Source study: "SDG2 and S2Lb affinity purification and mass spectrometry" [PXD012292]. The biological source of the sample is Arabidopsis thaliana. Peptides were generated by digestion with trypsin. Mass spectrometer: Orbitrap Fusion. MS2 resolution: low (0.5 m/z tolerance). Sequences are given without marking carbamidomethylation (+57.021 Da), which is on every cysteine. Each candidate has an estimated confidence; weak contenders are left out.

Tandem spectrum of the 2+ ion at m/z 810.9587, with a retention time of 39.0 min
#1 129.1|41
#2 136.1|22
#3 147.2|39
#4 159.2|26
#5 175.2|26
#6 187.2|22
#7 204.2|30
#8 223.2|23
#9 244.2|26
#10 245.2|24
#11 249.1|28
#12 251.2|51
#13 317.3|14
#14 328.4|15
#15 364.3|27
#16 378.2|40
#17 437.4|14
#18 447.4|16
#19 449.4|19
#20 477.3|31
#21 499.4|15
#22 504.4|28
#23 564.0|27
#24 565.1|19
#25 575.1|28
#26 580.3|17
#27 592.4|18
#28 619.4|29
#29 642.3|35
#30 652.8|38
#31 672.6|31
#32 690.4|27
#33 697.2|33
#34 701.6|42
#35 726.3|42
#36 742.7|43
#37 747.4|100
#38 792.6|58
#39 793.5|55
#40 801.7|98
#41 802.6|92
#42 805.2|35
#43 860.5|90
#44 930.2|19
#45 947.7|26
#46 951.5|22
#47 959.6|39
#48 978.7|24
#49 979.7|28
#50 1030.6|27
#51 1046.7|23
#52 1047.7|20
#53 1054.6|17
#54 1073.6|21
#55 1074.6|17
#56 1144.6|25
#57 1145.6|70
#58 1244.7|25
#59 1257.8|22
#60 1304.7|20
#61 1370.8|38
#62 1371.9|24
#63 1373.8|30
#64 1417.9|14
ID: HLLLAIRNDEELGK
Probability correct: 99%
Monoisotopic mass: 1619.8995 Da
Error: +2.1 ppm
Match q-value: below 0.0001
Order not shown by the fragments: I6-N8
Annotation: {"129.1": "y1-H2O", "147.2": "y1", "187.2": "y2-NH3", "204.2": "y2", "223.2": "a2", "251.2": "b2", "317.3": "y3", "364.3": "b3", "449.4": "a4", "477.3": "b4", "564.0": "y10-H2O^2", "652.8": "b11^2", "690.4": "y6", "742.7": "y13^2", "801.7": "precursor-H2O^2", "1046.7": "b9", "1073.6": "y9", "1074.6": "y9 M+1", "1144.6": "y10", "1257.8": "y11", "1304.7": "b11", "1370.8": "y12", "1371.9": "y12 M+1", "1417.9": "b12"}